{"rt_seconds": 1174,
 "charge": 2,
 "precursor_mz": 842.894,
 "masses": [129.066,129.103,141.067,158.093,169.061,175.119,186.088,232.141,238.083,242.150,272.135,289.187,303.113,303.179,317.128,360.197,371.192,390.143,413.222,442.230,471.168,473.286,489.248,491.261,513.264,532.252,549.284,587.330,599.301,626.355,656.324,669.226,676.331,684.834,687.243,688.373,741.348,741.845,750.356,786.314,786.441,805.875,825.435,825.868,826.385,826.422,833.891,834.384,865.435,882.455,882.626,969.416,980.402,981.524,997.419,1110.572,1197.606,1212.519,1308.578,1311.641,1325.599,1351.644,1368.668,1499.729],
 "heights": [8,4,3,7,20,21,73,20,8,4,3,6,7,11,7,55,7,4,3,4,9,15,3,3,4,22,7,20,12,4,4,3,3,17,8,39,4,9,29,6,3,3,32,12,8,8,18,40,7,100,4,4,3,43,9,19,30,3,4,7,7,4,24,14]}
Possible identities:
* GQMGNSEVGHTNIGAGR, very strong
Modified residues: none
Chemical formula: C66H109N25O25S
Calculated monoisotopic mass: 1683.7747 Da
Matched intensity: 87%
Cleavages seen: 15 of 16
Protein match: 2,3-bisphosphoglycerate-independent phosphoglycerate mutase (gpmI, A1B4Z9)
Taxon: Paracoccus denitrificans
Observed mass: 1683.773 Da
Assigned peaks: GA internal (129.066), a2 (158.093), b2-NH3 (169.061), y1 (175.119), b2 (186.088), y2 (232.141), IGA internal (242.150), MGN internal (303.113), y3 (303.179), b3 (317.128), y4 (360.197), MGNS internal (390.143), y8^2 (413.222), b5-NH3 (471.168), y5 (473.286), y10^2 (491.261), y6 (587.330), y12^2 (599.301), y13^2 (656.324), y14-NH3^2 (676.331), y14^2 (684.834), b7-NH3 (687.243), y7 (688.373), y15-H2O^2 (741.348), y15-NH3^2 (741.845), y15^2 (750.356), b8-NH3 (786.314), y16-NH3^2 (805.875), y8 (825.435), precursor-H2O^2 (833.891), precursor-NH3^2 (834.384), y9-NH3 (865.435), y9 (882.455), b10-NH3 (980.402), y10 (981.524), b10 (997.419), y11 (1110.572), y12 (1197.606), b12 (1212.519), b13-NH3 (1308.578), y13 (1311.641), b13 (1325.599), y14-NH3 (1351.644), y14 (1368.668), y15 (1499.729)

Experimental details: Sample: Paracoccus denitrificans PD1222. Conditions of this sample: strain: PD1222; material: cells; time: mid-exponential phase; extract: SDS lysate, tryptic peptides (SP3). Protease: trypsin. MS/MS acquired on Q Exactive.